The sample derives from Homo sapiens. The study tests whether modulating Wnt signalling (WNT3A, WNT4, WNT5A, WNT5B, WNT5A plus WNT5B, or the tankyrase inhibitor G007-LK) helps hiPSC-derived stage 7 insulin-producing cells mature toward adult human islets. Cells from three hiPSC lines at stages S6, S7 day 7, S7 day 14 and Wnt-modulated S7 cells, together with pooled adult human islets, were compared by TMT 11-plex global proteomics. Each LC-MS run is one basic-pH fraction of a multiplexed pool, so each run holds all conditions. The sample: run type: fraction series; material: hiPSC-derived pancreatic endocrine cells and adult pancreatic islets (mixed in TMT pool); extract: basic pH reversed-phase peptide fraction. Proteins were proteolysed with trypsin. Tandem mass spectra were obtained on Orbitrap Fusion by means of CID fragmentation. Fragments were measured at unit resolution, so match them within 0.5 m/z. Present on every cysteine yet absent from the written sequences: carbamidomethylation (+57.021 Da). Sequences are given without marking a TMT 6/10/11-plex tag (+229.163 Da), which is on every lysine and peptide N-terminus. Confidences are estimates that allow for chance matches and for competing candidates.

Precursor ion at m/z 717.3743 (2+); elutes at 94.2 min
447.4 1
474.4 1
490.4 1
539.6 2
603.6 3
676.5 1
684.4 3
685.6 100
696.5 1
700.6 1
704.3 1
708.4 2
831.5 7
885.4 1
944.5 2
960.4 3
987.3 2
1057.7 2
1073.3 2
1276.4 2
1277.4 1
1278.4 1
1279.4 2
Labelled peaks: 474.4 y3 +LWR | 831.5 b6 | 960.4 b7 +E | 708.4 p-H2O++
Ranked matches:
* GCPSLSELWR [highly likely]
Modified residues: only the fixed ones
Mass error: +0.3 ppm
Explained intensity: 9%
Bonds covered: 2 of 9
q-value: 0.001
Source protein: Microsomal triglyceride transfer protein large subunit (MTTP, P55157)
Location: 300-309
Protein's organism: Homo sapiens
Order taken from the database: G1-S6, L8-R10